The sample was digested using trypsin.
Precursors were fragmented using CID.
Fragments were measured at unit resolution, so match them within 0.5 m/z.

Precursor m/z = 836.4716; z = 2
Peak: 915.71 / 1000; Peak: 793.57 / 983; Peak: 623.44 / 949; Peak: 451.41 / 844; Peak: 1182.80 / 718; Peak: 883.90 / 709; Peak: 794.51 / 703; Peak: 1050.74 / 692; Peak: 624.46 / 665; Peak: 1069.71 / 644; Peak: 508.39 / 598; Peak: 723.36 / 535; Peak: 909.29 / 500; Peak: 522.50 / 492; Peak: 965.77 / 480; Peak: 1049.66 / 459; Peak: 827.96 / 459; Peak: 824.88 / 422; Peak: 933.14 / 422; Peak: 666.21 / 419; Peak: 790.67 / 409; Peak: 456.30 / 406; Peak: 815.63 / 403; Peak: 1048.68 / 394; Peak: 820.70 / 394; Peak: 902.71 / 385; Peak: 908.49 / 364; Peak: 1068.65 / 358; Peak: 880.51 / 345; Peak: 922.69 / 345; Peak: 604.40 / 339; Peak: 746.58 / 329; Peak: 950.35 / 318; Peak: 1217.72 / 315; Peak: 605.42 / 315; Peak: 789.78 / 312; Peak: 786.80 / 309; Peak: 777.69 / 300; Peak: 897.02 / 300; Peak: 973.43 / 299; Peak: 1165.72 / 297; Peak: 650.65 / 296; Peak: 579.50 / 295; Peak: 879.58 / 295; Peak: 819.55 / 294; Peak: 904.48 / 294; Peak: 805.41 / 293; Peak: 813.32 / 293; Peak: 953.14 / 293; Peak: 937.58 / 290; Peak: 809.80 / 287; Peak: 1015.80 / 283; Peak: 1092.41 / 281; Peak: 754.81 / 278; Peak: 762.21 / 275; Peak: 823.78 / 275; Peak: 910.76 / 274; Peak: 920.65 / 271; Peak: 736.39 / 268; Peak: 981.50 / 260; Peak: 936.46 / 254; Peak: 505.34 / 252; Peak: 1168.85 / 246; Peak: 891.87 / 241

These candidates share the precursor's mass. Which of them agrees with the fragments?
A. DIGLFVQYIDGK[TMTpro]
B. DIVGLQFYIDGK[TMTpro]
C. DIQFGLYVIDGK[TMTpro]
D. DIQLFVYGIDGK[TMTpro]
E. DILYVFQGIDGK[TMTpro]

E. Count the b and y ions that match: 6 for A, 6 for B, 7 for C, 8 for D and 12 for E.

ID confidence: secure
Identified fragments:
y1+ 451.41
b4+ 505.34
y2+ 508.39
b5+ 604.40
y3+ 623.44
y9++ 666.21
y4+ 736.39
y5+ 793.57
b7+ 879.58
b8+ 936.46
b9+ 1049.66
y7+ 1068.65